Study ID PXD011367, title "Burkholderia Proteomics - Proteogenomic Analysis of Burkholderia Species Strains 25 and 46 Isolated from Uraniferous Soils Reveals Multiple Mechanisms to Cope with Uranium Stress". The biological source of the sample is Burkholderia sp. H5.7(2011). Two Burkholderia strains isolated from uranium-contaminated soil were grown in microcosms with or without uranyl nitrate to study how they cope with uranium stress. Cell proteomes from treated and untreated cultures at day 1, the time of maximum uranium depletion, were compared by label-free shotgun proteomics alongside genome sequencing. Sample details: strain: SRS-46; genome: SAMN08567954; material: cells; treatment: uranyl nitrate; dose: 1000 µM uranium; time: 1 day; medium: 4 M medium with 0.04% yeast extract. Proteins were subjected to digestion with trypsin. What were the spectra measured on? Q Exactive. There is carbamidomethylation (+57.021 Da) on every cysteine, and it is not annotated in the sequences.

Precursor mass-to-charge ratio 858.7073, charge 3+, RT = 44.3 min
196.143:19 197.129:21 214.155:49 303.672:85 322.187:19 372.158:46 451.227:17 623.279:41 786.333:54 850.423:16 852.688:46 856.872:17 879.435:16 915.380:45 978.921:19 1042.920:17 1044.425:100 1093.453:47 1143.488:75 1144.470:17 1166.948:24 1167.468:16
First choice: QIM(ox)TEEDYYNKVEEYGDEFR
Probability correct: 0.90
Modifications: oxidation on M3; Precursor error: +3.7 ppm; Cleavages seen: 9 of 19; Measured neutral mass: 2573.100 Da
Identified fragments:
322.187 y2
451.227 y3
623.279 y5
786.333 y6
915.380 y7
1044.425 y8
1143.488 y9
1042.920 y16++
1093.453 y17++
372.158 b3-NH3
214.155 a2
852.688 precursor-H2O+++